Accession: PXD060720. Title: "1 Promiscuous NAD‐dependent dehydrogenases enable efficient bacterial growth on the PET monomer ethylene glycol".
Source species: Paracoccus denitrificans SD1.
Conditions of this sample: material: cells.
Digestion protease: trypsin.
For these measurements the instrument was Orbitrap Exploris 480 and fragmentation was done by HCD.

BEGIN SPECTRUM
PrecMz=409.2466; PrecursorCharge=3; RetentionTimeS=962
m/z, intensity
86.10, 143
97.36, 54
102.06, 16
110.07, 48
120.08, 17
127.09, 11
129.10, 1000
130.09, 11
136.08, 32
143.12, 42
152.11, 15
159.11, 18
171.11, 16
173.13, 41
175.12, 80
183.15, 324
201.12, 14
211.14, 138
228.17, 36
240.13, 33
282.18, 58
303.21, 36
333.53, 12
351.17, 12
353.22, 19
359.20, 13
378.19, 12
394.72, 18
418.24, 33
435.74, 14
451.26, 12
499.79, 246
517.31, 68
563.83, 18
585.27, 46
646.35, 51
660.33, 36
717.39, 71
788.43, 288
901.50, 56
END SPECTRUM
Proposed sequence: VKPIAAEVDRK
Confidence in the match: 99%
Other possibilities: nothing close
Chemical formula: C54H96N16O16 | Calculated monoisotopic mass: 1224.7190 Da | Mass error: -0.9 ppm | Share of listed intensity explained: 73% | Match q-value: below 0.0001 | Protein: Isovaleryl-CoA dehydrogenase, mitochondrial (Pden_3633, A1B856) | Location: 29-39 | Measured neutral mass: 1224.718 Da
What each peak is:
y1-H2O 129.10
y7 788.43
y9++ 499.79
imm L/I 86.10
b2-NH3 211.14
y6 717.39
y4 517.31
b6-NH3++ 282.18
y8 901.50
y5 646.35
y2 303.21
b2 228.17
y3 418.24
int PIAA 353.22
y7++ 394.72
y10++ 563.83
imm E 102.06
y2++ 152.11
y6++ 359.20
y9+++ 333.53
y8++ 451.26
y1-NH3 130.09